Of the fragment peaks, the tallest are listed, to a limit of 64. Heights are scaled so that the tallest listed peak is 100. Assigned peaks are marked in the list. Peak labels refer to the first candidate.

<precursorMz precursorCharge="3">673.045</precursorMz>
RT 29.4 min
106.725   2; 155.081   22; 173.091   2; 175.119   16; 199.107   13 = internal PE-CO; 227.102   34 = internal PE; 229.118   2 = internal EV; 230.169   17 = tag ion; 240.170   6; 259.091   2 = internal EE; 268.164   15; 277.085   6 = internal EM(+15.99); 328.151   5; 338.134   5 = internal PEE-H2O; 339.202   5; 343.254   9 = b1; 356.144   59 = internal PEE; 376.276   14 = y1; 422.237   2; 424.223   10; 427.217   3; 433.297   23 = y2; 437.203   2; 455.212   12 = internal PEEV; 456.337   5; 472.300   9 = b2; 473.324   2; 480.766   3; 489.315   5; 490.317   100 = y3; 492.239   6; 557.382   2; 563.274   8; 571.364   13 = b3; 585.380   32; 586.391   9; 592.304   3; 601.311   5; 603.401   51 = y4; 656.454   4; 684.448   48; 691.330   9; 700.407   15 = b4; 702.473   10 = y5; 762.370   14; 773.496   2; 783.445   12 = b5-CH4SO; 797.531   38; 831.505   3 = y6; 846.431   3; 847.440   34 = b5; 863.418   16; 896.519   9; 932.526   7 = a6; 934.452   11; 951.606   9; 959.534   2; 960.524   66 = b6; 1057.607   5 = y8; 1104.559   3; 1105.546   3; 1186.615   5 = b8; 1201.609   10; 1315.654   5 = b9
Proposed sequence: (+229.16)-IEVEM(+15.99)LPEEVLGGK(+229.16) - high, 99%
Modifications: a TMT 6/10/11-plex tag on the N-terminus, oxidation on M5 and a TMT 6/10/11-plex tag on K14 | Elemental formula: C84[13C]8H155N17[15N]2O28S | Cleavages seen: 12 of 13 | Residues the ladder does not order: P7-E8

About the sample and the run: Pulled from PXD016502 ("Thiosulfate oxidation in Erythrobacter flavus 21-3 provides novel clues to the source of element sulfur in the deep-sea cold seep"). Source organism: Qipengyuania flava. Protease used: trypsin. Fragmentation by HCD; spectra measured on Q Exactive Plus.